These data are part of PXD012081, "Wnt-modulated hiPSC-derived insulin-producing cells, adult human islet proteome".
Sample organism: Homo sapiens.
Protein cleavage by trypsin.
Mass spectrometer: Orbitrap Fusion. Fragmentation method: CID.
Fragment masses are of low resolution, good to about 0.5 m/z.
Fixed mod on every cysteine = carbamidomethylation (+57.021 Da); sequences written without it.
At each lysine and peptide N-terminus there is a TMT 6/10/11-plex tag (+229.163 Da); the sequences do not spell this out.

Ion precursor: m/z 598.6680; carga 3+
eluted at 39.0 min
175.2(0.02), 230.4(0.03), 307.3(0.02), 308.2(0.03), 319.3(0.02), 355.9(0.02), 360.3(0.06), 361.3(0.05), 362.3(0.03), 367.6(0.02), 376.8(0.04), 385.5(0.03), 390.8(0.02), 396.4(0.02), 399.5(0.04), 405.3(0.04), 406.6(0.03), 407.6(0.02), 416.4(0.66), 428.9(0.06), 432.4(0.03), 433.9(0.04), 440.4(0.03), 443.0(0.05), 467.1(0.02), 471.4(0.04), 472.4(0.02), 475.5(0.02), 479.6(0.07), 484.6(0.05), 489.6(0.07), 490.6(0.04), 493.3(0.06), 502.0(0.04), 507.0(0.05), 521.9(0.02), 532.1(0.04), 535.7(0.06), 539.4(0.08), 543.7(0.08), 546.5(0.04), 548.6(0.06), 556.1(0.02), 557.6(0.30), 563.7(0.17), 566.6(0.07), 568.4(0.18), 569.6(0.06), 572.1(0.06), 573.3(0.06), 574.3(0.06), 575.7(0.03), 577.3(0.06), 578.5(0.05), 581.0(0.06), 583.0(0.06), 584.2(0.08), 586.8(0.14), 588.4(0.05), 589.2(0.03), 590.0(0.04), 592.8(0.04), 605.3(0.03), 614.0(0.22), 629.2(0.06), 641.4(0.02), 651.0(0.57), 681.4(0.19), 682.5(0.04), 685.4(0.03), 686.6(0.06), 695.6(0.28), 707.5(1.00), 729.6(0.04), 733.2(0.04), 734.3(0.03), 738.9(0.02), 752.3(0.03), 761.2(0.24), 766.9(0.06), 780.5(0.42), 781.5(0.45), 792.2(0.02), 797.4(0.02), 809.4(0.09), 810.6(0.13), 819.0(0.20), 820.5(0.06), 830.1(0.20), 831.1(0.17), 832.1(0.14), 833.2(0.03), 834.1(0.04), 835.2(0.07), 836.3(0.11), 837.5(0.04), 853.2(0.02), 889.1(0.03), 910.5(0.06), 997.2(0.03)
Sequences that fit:
- RAVGPSSTQLYMVR (0.99)
PTMs: only the fixed ones
Calculated mass: 1792.9821 Da
Mass error: +0.1 ppm
Share of listed intensity explained: 24%
Backbone bonds with an ion: 8 of 13
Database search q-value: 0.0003
Precursor neutral mass: 1792.982 Da
Order not fixed by the main ion series: R1-S6
Assignments:
y(1) 175.2
y(4) 568.4
y(5) 681.4
y(6) 809.4
y(7) 910.5
b(6) 797.4
b(9)++ 557.6
b(10)++ 614.0
b(11)++ 695.6
b(12)++ 761.2
b(13)++ 810.6
b(6)-NH3 780.5
y(5) isotope 682.5